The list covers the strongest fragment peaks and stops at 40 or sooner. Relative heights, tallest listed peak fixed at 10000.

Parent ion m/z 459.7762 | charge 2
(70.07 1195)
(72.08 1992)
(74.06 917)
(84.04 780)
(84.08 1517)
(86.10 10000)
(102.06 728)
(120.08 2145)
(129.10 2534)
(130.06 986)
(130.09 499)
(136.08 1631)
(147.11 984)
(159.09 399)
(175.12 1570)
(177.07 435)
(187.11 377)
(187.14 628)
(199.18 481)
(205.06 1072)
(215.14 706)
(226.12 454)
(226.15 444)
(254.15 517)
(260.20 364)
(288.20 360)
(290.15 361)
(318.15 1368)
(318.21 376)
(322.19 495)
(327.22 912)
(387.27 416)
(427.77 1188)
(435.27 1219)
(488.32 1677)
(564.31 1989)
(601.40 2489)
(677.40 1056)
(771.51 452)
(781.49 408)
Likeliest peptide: M[Oxidation]GLLTVLR (0.99)
Calculated monoisotopic mass: 917.5368 Da
Bond coverage: 7 of 7
Protein match: Phosphoacetylglucosamine mutase (100117559, A0A7M7IQB0)
Residues: 51-58
Species: Nasonia vitripennis
Residues whose order the peaks leave open: none
Explained peaks:
86.10  imm L/I
601.40  y5
72.08  imm V
488.32  y4
175.12  y1
318.15  b3
427.77  parent-64^2
205.06  b2
74.06  imm T
215.14  int LT
187.14  int LT-28
254.15  b3-64
771.51  y7
177.07  a2
387.27  y3
290.15  a3
288.20  y2

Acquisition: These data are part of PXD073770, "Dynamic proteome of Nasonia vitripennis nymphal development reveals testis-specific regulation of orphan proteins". The biological material was derived from Nasonia vitripennis. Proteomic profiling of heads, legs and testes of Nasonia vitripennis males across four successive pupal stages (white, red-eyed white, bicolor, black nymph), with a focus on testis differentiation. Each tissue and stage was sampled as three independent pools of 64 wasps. Cleaved with trypsin. Acquisition instrument: Q Exactive HF.